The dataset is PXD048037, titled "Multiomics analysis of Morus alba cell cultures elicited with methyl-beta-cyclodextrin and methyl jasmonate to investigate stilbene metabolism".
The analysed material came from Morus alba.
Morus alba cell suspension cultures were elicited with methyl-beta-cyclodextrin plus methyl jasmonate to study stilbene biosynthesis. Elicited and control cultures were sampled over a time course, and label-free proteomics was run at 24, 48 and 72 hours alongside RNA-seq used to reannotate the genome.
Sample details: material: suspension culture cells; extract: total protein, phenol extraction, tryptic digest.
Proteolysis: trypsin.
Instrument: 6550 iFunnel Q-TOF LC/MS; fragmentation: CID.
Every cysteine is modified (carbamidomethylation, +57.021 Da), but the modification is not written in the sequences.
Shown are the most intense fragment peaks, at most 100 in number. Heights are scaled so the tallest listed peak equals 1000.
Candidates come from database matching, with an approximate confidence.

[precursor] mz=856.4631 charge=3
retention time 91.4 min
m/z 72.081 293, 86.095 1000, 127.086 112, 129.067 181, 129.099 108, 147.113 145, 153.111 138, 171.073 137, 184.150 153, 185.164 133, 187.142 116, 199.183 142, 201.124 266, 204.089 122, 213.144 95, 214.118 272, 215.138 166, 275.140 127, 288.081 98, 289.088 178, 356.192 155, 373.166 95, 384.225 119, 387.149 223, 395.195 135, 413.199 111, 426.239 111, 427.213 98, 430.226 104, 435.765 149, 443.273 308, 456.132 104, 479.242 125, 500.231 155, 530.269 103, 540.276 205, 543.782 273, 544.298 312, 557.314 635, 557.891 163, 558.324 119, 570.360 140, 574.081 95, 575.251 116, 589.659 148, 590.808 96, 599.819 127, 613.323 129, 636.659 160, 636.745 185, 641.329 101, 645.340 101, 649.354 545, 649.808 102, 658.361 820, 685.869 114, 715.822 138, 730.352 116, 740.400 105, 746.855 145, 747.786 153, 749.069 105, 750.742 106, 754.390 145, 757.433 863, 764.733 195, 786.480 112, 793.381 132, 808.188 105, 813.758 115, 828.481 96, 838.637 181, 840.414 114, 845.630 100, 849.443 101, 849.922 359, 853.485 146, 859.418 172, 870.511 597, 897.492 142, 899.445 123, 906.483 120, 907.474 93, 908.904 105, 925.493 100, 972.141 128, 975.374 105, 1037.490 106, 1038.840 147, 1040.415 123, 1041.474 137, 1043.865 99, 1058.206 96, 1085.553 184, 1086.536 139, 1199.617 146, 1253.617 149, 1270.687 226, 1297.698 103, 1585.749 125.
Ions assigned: y3 = 443.273 | y4 = 557.314 | y5 = 658.361 | y6 = 757.433 | y7 = 870.511 | y7^2 = 435.765 | y11 = 1270.687 | b2 = 215.138 | b5 = 544.298 | b7 = 730.352 | b10 = 1085.553 | b12 = 1297.698 | y3-NH3 = 426.239 | y5-NH3 = 641.329 | y6-NH3 = 740.400 | y7-NH3 = 853.485 | b4-H2O = 413.199 | b8-H2O = 840.414 | a2 = 187.142 | GDD internal = 288.081 | QVQ internal = 356.192 | VGDD internal = 387.149 | Imm-V = 72.081 | Imm-L/I = 86.095
Putative IDs:
* LTSEIGEQVQIVGDDLLVTNPK[+43.0058]R, probability 0.40
* another sequence or form, probability 0.60